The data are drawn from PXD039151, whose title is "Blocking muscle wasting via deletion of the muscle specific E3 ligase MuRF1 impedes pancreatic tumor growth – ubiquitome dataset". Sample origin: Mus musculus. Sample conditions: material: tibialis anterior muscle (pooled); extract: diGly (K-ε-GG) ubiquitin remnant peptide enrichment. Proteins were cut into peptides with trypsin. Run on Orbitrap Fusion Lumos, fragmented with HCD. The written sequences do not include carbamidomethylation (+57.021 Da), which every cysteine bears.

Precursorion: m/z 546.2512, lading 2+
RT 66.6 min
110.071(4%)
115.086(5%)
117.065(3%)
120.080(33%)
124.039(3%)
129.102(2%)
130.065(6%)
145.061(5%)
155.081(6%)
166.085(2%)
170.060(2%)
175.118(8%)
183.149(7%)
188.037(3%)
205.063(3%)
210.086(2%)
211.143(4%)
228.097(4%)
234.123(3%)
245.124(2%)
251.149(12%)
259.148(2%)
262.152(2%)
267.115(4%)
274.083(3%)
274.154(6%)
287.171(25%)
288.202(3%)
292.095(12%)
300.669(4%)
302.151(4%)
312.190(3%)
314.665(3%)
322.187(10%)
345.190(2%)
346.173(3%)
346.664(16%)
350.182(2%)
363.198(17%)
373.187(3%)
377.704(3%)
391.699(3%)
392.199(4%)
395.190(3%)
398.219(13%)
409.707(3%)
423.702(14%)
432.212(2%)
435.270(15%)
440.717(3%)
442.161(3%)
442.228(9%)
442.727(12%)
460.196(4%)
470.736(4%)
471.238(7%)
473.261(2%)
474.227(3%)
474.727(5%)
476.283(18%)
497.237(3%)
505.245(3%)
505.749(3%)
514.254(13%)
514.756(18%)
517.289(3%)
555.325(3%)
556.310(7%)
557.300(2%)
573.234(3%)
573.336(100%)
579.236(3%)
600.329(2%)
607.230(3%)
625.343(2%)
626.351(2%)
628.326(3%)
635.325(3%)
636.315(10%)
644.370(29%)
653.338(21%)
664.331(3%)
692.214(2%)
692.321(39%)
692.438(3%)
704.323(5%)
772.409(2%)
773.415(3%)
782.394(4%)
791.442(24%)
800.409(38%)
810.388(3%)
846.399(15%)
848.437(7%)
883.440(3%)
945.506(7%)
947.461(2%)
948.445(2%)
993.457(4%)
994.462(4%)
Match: SGM(ox)FW(diox)LRF - probable, 90%
Molecular formula: C51H70N12O13S; Precursor mass error: -2.5 ppm; Explained intensity: 24%; Protein's organism: Mus musculus; Order not fixed by the main ion series: S1-G2
Peak labels: 117.065 = a2, 120.080 = imm(F), 145.061 = b2, 166.085 = y1, 228.097 = b3-CH4SO, 274.083 = b3-H2O, 292.095 = b3, 322.187 = y2, 392.199 = y5-NH3++, 435.270 = y3, 442.228 = y6-CH4SO++, 474.227 = y6++, 514.254 = precursor-CH4SO++, 635.325 = y4-H2O, 636.315 = y4-NH3, 653.338 = y4, 800.409 = y5, 883.440 = y6-CH4SO